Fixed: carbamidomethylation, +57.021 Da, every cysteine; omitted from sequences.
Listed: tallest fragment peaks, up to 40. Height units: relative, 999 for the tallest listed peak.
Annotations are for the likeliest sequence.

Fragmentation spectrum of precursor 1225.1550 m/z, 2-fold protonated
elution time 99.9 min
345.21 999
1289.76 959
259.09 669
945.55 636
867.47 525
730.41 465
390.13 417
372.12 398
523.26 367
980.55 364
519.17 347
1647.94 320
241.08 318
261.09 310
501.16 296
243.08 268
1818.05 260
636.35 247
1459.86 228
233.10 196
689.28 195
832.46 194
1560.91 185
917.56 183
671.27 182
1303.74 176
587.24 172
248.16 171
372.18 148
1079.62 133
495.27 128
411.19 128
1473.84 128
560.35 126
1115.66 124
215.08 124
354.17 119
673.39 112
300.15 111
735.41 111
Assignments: 248.16 -> y2, 345.21 -> y3, 673.39 -> y7, 730.41 -> y8, 867.47 -> y9, 980.55 -> y10, 1079.62 -> y11, 1289.76 -> y13, 1459.86 -> y15, 1560.91 -> y16, 1647.94 -> y17, 1818.05 -> y19, 261.09 -> b2, 390.13 -> b3, 519.17 -> b4, 689.28 -> b6, 243.08 -> b2-H2O, 372.12 -> b3-H2O, 501.16 -> b4-H2O, 671.27 -> b6-H2O, 233.10 -> a2, 241.08 -> int EE-H2O, 259.09 -> int EE, 300.15 -> int EIG, 354.17 -> int EEI-H2O, 372.18 -> int EEI, 560.35 -> int PLVLH
Call: EMEEIGLSTGLPLVLHGGTGIPTK
Est. probability: 99%
Modified residues: none | Molecular formula: C108H181N27O35S | Theoretical neutral mass: 2448.2934 Da | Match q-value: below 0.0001

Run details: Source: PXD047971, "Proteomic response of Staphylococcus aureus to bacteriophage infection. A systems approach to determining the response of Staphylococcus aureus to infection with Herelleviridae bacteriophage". The sample under study is from Staphylococcus aureus. Sample details: strain: SA191REV (sequence type 239); material: cells; medium: LB. The protease used was trypsin. Acquisition instrument: Q Exactive HF.